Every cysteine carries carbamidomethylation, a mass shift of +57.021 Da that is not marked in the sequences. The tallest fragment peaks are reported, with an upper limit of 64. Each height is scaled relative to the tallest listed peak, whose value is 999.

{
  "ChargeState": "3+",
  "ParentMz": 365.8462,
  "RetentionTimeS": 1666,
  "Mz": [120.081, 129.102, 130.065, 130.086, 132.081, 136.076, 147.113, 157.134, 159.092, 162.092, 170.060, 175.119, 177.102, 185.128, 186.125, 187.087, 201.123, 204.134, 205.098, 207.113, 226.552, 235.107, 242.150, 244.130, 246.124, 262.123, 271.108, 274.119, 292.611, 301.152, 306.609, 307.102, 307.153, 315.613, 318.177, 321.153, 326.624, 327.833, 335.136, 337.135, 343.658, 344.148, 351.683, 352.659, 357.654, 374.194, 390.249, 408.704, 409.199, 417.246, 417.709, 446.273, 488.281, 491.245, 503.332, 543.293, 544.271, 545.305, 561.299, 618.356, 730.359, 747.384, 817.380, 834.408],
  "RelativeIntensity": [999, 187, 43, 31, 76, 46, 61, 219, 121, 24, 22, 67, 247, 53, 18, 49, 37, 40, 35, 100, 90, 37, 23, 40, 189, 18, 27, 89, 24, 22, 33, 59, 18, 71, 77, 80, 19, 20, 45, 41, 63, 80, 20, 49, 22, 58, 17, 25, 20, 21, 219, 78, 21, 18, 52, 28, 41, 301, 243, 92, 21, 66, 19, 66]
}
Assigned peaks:
imm. F	120.081
y1-H2O	129.102
y1-NH3	130.086
y1	147.113
imm. W	159.092
internal GF-CO	177.102
y2-H2O	186.125
y2	204.134
internal GF	205.098
internal FS-CO	207.113
internal FS	235.107
internal DK	244.130
internal SW-CO	246.124
internal SW	274.119
y3-NH3	301.152
y3	318.177
y8³⁺	327.833
y6²⁺	374.194
y7-H2O²⁺	408.704
y7-NH3²⁺	409.199
y7²⁺	417.709
y4	446.273
y8²⁺	491.245
y5-H2O	543.293
y5-NH3	544.271
y5	561.299
y6-NH3	730.359
y6	747.384
y7-NH3	817.380
y7	834.408
Suggested sequence: GGFSWDKNGK
Certainty: 0.99
Monoisotopic mass: 1094.5145 Da | Matched intensity: 63% | Backbone bonds with an ion: 8 of 9 | From protein: Peptide ABC transporter substrate-binding protein (CBS1_06675, A0ABX5QSF3) | Location: 389-398 | Taxon: Fervidobacterium changbaicum | Neutral mass: 1094.517 Da | Cleavage: one end was not made by the enzyme | Order not fixed by the main ion series: none

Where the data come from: The biological material was derived from Fervidobacterium changbaicum. The sample: strain: CBS-1; genome: CP026721. Enzyme: trypsin. Mass spectrometer used: Orbitrap Exploris 480.